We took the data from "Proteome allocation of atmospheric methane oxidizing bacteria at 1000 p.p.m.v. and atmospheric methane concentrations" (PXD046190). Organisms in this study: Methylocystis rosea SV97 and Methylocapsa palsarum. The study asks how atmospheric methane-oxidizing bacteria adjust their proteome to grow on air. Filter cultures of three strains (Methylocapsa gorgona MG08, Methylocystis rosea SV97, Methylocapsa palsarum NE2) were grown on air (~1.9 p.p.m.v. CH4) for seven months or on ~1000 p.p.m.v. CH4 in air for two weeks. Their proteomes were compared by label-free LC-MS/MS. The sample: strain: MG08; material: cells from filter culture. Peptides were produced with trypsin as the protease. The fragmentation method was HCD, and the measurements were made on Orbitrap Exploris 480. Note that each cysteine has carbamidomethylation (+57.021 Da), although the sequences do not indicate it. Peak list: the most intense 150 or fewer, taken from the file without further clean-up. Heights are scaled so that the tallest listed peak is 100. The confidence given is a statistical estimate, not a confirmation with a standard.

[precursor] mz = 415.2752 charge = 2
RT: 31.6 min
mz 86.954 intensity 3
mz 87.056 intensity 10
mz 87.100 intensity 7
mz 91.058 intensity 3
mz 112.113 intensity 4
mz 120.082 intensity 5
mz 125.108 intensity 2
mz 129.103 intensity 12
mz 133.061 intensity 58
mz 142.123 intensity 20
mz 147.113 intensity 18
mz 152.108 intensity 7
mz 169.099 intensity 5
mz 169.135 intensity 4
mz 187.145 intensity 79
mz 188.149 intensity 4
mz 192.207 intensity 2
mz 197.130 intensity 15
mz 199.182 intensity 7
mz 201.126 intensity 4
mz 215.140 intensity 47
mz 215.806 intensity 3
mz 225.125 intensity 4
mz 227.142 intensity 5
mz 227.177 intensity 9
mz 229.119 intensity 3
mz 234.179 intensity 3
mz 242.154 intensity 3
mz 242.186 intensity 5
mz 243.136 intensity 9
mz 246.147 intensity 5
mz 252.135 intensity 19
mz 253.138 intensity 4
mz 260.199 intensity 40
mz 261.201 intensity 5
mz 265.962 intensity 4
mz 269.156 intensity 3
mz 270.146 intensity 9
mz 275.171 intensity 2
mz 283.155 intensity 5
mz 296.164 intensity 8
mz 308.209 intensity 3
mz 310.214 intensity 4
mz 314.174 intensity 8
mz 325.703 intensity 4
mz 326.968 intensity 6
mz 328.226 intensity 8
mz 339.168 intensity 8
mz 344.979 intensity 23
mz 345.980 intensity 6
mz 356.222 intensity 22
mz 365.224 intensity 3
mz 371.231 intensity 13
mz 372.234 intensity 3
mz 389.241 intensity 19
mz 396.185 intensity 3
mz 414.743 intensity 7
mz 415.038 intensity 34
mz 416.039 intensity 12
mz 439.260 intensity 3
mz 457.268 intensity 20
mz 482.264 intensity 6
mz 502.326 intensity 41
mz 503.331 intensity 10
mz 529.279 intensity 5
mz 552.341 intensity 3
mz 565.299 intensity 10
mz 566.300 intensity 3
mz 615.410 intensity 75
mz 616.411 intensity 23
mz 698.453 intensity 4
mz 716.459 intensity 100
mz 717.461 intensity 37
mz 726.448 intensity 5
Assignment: ITILEIK - 99%
Modified residues: none
Theoretical neutral mass: 828.5321 Da
Precursor mass error: +4.6 ppm
Bond coverage: 6 of 6
Species: Methylocapsa palsarum
Precursor neutral mass: 828.536 Da
Order taken from the database: none
Assignments: 147.113 -> y1 +K, 260.199 -> y2 +I, 389.241 -> y3 +E, 502.326 -> y4 +L, 615.410 -> y5 +I, 308.209 -> y5(2+), 716.459 -> y6 +T, 215.140 -> b2 +IT, 328.226 -> b3 +I, 129.103 -> y1-18, 242.186 -> y2-18, 371.231 -> y3-18, 698.453 -> y6-18, 197.130 -> b2-18, 310.214 -> b3-18, 552.341 -> b5-18, 187.145 -> a2, 199.182 -> int(IL-28), 225.125 -> int(LE-18), 227.177 -> int(IL), 243.136 -> int(LE), 356.222 -> int(ILE), 457.268 -> int(TILE), 188.149 -> a2+i, 261.201 -> y2+i, 372.234 -> y3-18+i, 503.331 -> y4+i, 616.411 -> y5+i, 717.461 -> y6+i